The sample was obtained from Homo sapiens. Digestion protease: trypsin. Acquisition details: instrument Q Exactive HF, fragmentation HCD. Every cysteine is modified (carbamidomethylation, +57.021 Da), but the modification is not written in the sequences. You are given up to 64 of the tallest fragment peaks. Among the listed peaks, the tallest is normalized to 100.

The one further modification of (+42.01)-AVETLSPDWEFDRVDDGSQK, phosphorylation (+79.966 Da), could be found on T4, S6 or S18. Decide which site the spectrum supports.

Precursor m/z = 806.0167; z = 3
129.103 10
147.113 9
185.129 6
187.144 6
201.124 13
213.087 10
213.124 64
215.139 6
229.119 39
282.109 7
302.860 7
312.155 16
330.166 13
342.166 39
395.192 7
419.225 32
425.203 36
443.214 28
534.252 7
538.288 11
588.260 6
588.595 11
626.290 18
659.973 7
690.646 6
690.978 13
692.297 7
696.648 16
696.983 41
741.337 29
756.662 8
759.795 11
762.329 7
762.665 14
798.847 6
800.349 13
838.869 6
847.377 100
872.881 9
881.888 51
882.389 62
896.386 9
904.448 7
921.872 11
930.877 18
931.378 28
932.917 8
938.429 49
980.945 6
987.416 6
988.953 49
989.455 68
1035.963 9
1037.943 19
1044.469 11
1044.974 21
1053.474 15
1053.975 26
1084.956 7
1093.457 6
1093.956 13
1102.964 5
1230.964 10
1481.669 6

A fit to b4 at 443.214, y15++ at 930.877 and y16++ at 987.416 is obtained with S6 and not with T4. Fits S6, not S18: y4 at 419.225, y12++ at 741.337 and y14++ at 847.377. S6 is the modified position, so the peptide reads (+42.01)-AVETLS(+79.97)PDWEFDRVDDGSQK.

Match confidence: confident
Peak identities: 847.377 y14++, 989.455 y17-H3PO4++ isotope, 213.124 b2, 882.389 y15-H3PO4++ isotope, 881.888 y15-H3PO4++, 938.429 y16-H3PO4++, 988.953 y17-H3PO4++, 342.166 b3, 229.119 internal VE, 425.203 b4-H2O, 419.225 y4, 741.337 y12++, 931.378 y15++ isotope, 443.214 b4, 1053.975 y18-H3PO4++ isotope, 1037.943 y17++, 930.877 y15++, 312.155 internal VET-H2O, 1053.474 y18-H3PO4++, 800.349 p-NH3+++, 201.124 internal VE-CO, 330.166 internal VET, 1093.956 y18-NH3++, 921.872 y15-H2O++, 538.288 b5-H2O, 213.087 internal PD, 129.103 y1-H2O, 147.113 y1, 534.252 y5, 904.448 y8, 692.297 y17+++, 187.144 internal TL-CO, 798.847 y13++, 215.139 internal TL, 987.416 y16++, 1093.457 y18-H2O++, 185.129 a2, 838.869 y14-NH3++, 1481.669 y12